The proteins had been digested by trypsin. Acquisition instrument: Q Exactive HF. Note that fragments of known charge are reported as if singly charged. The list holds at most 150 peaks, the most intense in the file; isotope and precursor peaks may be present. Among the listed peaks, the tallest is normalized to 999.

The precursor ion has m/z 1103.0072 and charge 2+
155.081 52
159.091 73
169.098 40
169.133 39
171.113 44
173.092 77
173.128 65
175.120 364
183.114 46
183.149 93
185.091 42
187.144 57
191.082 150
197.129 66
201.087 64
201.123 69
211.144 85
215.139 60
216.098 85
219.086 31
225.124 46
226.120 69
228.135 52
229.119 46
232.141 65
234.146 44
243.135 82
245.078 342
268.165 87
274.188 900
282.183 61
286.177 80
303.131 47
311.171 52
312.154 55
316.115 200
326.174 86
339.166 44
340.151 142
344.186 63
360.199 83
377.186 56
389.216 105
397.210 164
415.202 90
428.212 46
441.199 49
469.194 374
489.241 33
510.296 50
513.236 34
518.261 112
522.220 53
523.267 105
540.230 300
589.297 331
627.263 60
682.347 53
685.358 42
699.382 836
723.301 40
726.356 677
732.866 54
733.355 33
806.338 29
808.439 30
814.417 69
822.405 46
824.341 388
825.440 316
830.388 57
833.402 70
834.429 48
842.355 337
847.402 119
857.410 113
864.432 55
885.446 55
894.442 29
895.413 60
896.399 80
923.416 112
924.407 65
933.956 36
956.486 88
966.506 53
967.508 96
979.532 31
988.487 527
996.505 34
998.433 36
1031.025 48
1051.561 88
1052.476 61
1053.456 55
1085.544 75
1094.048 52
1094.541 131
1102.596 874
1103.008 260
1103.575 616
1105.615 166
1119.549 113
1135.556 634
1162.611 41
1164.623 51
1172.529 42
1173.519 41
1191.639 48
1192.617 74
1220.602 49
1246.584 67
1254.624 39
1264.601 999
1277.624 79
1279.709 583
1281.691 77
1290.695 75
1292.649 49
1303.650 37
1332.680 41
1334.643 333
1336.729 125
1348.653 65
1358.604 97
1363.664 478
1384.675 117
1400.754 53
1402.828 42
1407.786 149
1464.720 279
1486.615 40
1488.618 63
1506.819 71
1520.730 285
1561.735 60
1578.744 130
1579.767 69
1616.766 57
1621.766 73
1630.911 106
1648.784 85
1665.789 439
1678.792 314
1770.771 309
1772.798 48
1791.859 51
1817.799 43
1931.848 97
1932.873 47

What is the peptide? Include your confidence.
[Gln->pyro-Glu]-QIDEASNTVEFYVHAEDVR
Est. probability: 99%

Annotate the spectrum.
175.120 (y(1)) | 274.188 (y(2)) | 389.216 (y(3)) | 518.261 (y(4)) | 589.297 (y(5)) | 726.356 (y(6)) | 988.487 (y(8)) | 1135.556 (y(9)) | 1264.601 (y(10)) | 1363.664 (y(11)) | 682.347 (y(11)++) | 1464.720 (y(12)) | 732.866 (y(12)++) | 1578.744 (y(13)) | 1665.789 (y(14)) | 833.402 (y(14)++) | 225.124 (b(2)) | 340.151 (b(3)) | 469.194 (b(4)) | 540.230 (b(5)) | 627.263 (b(6)) | 842.355 (b(8)) | 1931.848 (b(17)) | 1246.584 (y(10)-H2O) | 1561.735 (y(13)-NH3) | 1648.784 (y(14)-NH3) | 522.220 (b(5)-H2O) | 723.301 (b(7)-H2O) | 824.341 (b(8)-H2O) | 923.416 (b(9)-H2O) | 924.407 (b(9)-NH3) | 197.129 (a(2)) | 312.154 (a(3)) | 441.199 (a(4)) | 1103.008 (prec++) | 173.092 (internal-EA-CO) | 173.128 (internal-TV-CO) | 183.114 (internal-TV-H2O) | 201.087 (internal-EA) | 201.123 (internal-TV) | 216.098 (internal-NT) | 229.119 (internal-ID) | 245.078 (internal-DE) | 303.131 (internal-SNT) | 316.115 (internal-DEA)

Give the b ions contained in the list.
b2, b3, b4, b5, b6, b8 and b17.